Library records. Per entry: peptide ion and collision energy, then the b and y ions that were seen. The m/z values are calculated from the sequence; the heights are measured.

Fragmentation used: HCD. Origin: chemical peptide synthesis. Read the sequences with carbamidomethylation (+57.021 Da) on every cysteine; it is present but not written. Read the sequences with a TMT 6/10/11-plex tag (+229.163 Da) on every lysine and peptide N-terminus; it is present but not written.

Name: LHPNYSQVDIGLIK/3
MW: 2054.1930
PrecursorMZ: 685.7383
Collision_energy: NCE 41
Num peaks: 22
240.660 4 b2 2+
289.187 2 b3 2+
343.254 46 b1
346.208 66 b4 2+
376.276 83 y1
427.740 23 b5 2+
471.256 17 b6 2+
480.313 100 b2
489.360 42 y2
535.285 10 b7 2+
584.819 3 b8 2+
602.444 11 y3
642.333 7 b9 2+
659.465 44 y4
691.409 11 b4
772.549 10 y5
854.472 5 b5
887.576 10 y6
941.504 4 b6
986.645 2 y7
1069.563 2 b7
1283.658 2 b9

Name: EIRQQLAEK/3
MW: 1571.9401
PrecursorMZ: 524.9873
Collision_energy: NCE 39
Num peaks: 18
253.163 6 y2 2+
314.703 31 b3 2+
359.213 33 b1
376.276 67 y1
378.732 18 b4 2+
442.761 20 b5 2+
472.297 31 b2
499.303 16 b6 2+
505.318 60 y2
534.822 13 b7 2+
551.333 5 y7 2+
576.355 100 y3
599.343 28 b8 2+
607.875 67 y8 2+
628.398 13 b3
689.440 36 y4
817.498 7 y5
945.557 7 y6

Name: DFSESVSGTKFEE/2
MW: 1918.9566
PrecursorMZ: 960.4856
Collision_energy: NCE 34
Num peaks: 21
345.197 100 b1
492.266 36 b2
579.298 28 b3
708.340 49 b4
748.904 54 b10 2+
781.429 21 y4
795.372 48 b5
822.438 31 b11 2+
882.477 11 y5
886.959 53 b12 2+
894.441 30 b6
939.498 30 y6
981.473 20 b7
1026.531 47 y7
1038.494 8 b8
1125.599 15 y8
1139.542 10 b9
1212.631 23 y9
1341.674 9 y10
1428.706 13 y11
1575.774 13 y12

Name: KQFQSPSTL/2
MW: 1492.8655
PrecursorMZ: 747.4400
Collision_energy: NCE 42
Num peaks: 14
132.102 9 y1
233.150 30 y2
320.182 5 y3
417.234 14 y4
495.810 100 b4 2+
504.266 3 y5
539.326 48 b5 2+
587.428 35 b1
587.853 4 b6 2+
631.369 10 b7 2+
715.487 22 b2
862.555 13 b3
990.614 16 b4
1077.646 7 b5

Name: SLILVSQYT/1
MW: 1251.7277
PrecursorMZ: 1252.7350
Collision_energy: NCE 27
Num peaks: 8
317.202 2 b1
430.286 10 b2
543.370 35 b3
656.454 60 b4
755.523 100 b5
842.555 34 b6
970.613 40 b7
1133.677 59 b8

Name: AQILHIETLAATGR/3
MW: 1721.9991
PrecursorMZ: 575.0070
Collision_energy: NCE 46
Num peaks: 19
175.119 22 y1
232.140 4 y2
301.207 20 b1
333.188 4 y3
396.750 15 b5 2+
404.225 6 y4
429.266 100 b2
453.292 2 b6 2+
475.262 13 y5
517.813 3 b7 2+
542.350 86 b3
568.337 1 b8 2+
588.346 7 y6
655.434 58 b4
689.394 14 y7
792.493 2 b5
818.437 15 y8
931.521 8 y9
1068.580 2 y10

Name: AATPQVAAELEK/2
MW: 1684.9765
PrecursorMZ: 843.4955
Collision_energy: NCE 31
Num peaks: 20
301.207 31 b1
372.244 33 b2
376.276 55 y1
473.292 86 b3
505.318 23 y2
607.353 9 y9 2+
618.402 25 y3
698.403 6 b5
747.445 7 y4
797.472 24 b6
818.482 21 y5
868.509 10 b7
889.519 33 y6
939.546 7 b8
988.588 6 y7
1068.589 10 b9
1213.699 100 y9
1310.715 11 b11
1314.747 16 y10
1385.784 18 y11